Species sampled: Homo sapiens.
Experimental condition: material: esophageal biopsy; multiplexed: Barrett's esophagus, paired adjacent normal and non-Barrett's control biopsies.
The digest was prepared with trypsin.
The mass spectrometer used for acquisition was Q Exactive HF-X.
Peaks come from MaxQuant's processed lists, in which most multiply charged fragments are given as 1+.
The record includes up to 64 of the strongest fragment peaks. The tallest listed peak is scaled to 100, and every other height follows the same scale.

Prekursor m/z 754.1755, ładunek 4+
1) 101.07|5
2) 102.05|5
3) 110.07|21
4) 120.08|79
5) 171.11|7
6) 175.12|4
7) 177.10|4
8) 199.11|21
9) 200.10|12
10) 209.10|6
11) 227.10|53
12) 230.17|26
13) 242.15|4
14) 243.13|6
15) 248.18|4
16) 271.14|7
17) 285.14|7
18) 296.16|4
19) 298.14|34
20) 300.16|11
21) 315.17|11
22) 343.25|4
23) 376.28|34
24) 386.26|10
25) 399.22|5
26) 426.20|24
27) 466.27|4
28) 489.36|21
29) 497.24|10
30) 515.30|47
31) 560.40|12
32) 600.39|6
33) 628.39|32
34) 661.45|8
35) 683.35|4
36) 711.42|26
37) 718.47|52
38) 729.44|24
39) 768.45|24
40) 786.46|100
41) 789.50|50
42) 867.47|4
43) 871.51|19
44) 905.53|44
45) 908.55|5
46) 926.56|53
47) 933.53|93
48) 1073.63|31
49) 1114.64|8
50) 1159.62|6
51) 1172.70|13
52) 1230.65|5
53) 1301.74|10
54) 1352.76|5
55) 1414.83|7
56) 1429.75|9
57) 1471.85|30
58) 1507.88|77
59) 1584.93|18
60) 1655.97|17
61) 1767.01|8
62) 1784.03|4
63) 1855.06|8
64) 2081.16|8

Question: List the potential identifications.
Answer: (+229.16)-GVEITGFPEAQALGLEVFHAGTALK(+229.16)
Assignment confidence: secure

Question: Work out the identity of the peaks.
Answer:
101.07 Imm-Q
102.05 Imm-E
110.07 Imm-H
120.08 Imm-F
171.11 int. LG
199.11 int. PE-CO
200.10 int. AQ
209.10 int. HA
227.10 int. PE
230.17 intact tag
242.15 int. ALG
243.13 int. EI
271.14 int. AQA
285.14 int. FH
298.14 int. PEA
300.16 int. GLE
376.28 y(1)
386.26 b(2)
399.22 int. GLEV
426.20 int. PEAQ
489.36 y(2)
497.24 int. PEAQA
515.30 b(3)
560.40 y(3)
600.39 a(4)
628.39 b(4)
661.45 y(4)
711.42 b(5)-H2O
718.47 y(5)
729.44 b(5)
768.45 b(6)-H2O
786.46 b(6)
789.50 y(6)
905.53 a(7)
908.55 y(7)-H2O
926.56 y(7)
933.53 b(7)
1073.63 y(8)
1159.62 b(9)
1172.70 y(9)
1230.65 b(10)
1301.74 y(10)
1414.83 y(11)
1429.75 b(12)
1471.85 y(12)
1584.93 y(13)
1655.97 y(14)
1767.01 y(15)-NH3
1784.03 y(15)
1855.06 y(16)
2081.16 y(18)

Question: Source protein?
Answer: Trifunctional purine biosynthetic protein adenosine-3 (GART, P22102), residues 351 to 375.

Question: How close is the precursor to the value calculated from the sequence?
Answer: The deviation from the calculated m/z of 754.1745 is +1.3 ppm.

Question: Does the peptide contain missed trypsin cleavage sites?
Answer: Missed sites: 0.